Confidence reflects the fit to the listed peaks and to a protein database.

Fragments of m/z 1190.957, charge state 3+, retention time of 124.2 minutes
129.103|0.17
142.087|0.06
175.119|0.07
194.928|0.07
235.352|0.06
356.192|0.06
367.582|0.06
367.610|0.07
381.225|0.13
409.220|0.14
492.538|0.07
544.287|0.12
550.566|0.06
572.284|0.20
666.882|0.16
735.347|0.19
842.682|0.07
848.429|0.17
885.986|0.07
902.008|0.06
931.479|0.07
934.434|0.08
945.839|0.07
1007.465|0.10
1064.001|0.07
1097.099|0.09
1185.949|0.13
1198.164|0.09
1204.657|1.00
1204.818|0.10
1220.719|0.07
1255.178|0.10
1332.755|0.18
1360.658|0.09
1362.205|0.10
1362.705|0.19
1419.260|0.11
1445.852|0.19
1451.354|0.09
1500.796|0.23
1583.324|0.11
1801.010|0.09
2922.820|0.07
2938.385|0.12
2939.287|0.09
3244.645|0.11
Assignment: IASHYYITNDTVQTYNQLLKPTLSEIELFR 90%
Modified residues: none; Elemental formula: C163H252N40O50; Matched intensity: 56%; Cleavages seen: 10 of 29; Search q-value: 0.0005; Protein match: U5 small nuclear ribonucleoprotein 200 kDa helicase (SNRNP200, O75643); Location: 987-1016; Precursor neutral mass: 3569.849 Da; Residues the ladder does not order: I1-H4, T8-V12, Q13-Y15, N16-L18, P21-F29
Annotated peaks: 175.12 (y1) | 1204.66 (y10) | 1332.76 (y11) | 666.88 (y11²⁺) | 1445.85 (y12) | 1801.01 (y15) | 1097.10 (y18²⁺) | 1362.21 (y23²⁺) | 409.22 (b4) | 572.28 (b5) | 735.35 (b6) | 848.43 (b7) | 1360.66 (b12-H2O) | 934.43 (b16-NH3²⁺) | 381.23 (a4) | 544.29 (a5) | 356.19 (int. NQL) | 1362.71 (y23²⁺ iso1)

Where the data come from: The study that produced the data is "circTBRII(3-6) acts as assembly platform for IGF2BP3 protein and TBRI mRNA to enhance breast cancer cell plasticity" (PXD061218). Organism: Homo sapiens. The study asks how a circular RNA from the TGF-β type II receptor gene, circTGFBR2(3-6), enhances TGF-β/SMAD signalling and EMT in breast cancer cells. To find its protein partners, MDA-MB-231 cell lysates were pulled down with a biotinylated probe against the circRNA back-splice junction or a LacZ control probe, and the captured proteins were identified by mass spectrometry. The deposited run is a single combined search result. Experimental condition: strain: MDA-MB-231; material: cell lysate; extract: RNA pull-down with biotinylated antisense probe, on-bead tryptic digest. Digestion protease: trypsin. Instrument: Orbitrap Exploris 480, HCD.